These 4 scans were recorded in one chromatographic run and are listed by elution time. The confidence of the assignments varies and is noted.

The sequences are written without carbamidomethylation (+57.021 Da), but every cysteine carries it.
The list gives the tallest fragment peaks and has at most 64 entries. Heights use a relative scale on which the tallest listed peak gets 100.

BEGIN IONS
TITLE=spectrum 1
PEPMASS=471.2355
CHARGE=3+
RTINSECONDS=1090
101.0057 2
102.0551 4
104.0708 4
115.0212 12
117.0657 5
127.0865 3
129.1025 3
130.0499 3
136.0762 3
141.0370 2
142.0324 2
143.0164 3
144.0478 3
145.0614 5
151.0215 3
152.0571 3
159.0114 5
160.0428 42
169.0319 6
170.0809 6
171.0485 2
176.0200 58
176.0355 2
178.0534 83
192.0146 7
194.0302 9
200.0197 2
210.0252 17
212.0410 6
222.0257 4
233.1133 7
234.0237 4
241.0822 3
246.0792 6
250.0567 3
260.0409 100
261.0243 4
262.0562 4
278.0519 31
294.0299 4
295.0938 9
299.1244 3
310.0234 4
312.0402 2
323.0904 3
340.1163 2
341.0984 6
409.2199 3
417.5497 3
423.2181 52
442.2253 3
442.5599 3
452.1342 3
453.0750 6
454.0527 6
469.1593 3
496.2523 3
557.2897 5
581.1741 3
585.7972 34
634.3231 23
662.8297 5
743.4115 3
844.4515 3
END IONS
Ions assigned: 409.2199 y3, 496.2523 y4, 557.2897 y10²⁺, 585.7972 y11²⁺, 634.3231 y12²⁺, 423.2181 y12³⁺, 662.8297 y13²⁺, 442.2253 y13³⁺, 145.0614 b2, 117.0657 a2, 442.5599 y13³⁺ 13C
Interpretation: SGPGSRISSSSFSR
Reliability: 0.80

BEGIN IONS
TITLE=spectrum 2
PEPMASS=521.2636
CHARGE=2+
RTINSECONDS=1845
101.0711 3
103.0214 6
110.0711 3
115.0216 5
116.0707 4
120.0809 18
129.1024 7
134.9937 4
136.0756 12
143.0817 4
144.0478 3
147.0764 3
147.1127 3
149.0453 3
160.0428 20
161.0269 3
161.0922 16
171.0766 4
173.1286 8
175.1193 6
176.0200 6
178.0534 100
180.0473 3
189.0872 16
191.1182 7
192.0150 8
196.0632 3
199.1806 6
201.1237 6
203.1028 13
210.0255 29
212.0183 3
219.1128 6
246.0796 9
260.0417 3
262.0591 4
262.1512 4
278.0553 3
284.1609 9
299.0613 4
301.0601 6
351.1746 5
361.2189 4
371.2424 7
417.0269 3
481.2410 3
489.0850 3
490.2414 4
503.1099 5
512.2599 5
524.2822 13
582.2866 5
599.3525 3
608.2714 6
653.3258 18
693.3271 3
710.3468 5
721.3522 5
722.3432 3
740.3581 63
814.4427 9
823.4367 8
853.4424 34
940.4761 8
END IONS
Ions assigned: 175.1193 y1, 262.1512 y2, 361.2189 y3, 524.2822 y4, 653.3258 y5, 740.3581 y6, 853.4424 y7, 940.4761 y8, 189.0872 b2, 722.3432 y6-H2O, 171.0766 b2-H2O, 284.1609 b3-H2O, 161.0922 a2, 512.2599 parent-H2O²⁺, 136.0756 imm Y
Interpretation: TSLSEYVSR
Reliability: 0.99
Mods: none; Precursor error: -1.1 ppm; Intensity explained: 36%; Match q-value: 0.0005; Protein's organism: Homo sapiens; Termini: one end was not made by the enzyme; Order not shown by the fragments: none

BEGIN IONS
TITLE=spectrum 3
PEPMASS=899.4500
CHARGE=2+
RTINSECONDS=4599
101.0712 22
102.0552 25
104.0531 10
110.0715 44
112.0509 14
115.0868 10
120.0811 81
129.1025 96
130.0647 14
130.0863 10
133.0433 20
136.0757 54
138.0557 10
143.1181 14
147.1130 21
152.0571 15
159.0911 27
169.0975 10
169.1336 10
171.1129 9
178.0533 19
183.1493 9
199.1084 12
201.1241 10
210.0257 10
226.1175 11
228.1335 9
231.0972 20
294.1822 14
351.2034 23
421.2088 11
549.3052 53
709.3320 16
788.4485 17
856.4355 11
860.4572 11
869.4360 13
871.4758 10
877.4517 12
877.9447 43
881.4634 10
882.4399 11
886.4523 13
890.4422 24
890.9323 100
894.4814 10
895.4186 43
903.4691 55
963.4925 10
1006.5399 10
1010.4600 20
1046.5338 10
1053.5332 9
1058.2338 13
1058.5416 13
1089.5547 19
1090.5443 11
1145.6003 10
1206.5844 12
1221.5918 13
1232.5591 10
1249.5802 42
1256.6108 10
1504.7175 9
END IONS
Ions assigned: 147.1130 y1, 294.1822 y2, 351.2034 y3, 549.3052 y5, 709.3320 y6, 895.4186 y7, 1010.4600 y8, 788.4485 b6, 903.4691 b7, 1089.5547 b8, 1249.5802 b9, 1504.7175 b12, 129.1025 y1-H2O, 130.0863 y1-NH3, 886.4523 b7-NH3, 1232.5591 b9-NH3, 1221.5918 a9, 890.4422 parent-H2O²⁺, 890.9323 parent-NH3²⁺, 171.1129 internal PT-CO, 199.1084 internal PT, 101.0712 imm Q, 120.0811 imm F, 133.0433 imm C(cam), 159.0911 imm W
Interpretation: [+43.0058]-RTIQFVDWCPTGFK
Reliability: 0.25

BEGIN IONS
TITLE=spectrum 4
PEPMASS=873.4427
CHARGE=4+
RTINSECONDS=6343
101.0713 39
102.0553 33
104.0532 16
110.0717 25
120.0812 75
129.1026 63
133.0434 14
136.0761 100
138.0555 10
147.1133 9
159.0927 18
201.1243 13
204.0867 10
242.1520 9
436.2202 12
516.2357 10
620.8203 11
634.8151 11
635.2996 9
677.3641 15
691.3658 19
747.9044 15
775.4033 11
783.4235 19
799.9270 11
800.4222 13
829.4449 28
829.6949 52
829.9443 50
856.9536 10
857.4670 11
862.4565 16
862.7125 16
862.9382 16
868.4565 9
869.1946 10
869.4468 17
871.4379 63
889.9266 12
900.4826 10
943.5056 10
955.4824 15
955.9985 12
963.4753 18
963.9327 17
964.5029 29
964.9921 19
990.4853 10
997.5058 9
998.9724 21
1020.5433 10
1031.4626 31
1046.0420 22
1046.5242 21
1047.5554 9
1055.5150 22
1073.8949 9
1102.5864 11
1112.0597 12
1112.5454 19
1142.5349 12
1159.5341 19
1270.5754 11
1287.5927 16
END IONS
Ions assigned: -
Interpretation: none found

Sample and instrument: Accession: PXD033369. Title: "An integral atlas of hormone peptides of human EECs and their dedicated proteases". The sample under study is from Homo sapiens. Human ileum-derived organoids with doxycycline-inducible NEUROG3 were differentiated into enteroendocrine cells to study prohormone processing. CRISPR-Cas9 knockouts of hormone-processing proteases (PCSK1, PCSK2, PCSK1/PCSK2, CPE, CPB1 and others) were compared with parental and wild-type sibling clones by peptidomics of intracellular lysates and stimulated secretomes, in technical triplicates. Sample conditions: genotype: PCSK1 and PCSK2 double knockout. enzyme=trypsin. Analysis was carried out on Orbitrap Exploris 480.